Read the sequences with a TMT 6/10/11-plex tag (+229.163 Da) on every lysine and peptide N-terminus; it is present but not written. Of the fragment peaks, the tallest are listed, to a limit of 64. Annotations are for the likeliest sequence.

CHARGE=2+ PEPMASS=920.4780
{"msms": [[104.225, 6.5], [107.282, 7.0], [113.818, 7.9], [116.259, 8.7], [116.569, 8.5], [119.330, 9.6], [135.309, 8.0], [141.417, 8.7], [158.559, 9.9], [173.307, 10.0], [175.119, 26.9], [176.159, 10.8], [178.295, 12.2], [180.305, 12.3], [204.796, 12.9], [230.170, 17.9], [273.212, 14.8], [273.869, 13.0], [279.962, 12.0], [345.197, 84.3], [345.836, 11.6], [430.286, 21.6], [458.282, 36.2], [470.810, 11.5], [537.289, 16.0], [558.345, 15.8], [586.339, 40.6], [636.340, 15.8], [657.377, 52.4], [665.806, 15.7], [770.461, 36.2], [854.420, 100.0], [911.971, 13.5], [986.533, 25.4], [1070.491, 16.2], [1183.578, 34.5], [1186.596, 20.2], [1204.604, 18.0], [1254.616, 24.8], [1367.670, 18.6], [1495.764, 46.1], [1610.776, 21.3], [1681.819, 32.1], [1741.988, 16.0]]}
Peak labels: 175.119 -> y1; 636.340 -> y5; 854.420 -> y7; 1070.491 -> y9; 1183.578 -> y10; 1254.616 -> y11; 1495.764 -> y13; 345.197 -> b1; 458.282 -> b2; 586.339 -> b3; 657.377 -> b4; 770.461 -> b5; 986.533 -> b7; 1204.604 -> b9; 1367.670 -> b10; 1186.596 -> b9-H2O; 430.286 -> a2; 558.345 -> a3; 911.971 -> parent-NH3^2+; 230.170 -> cleaved tag
Match: DLQALTDSMYANLR
Chance of being right: 99%
Error: +0.8 ppm | Intensity explained: 69% | Bonds covered: 9 of 13 | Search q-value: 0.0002 | Observed mass: 1838.941 Da | Order taken from the database: T6-D7, S8-M9, A11-L13

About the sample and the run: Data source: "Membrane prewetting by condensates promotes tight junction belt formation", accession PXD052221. This sample is of Canis lupus familiaris origin. Sample details: strain: MDCK-II. Digestion: trypsin. The spectra were recorded on Orbitrap Fusion Lumos.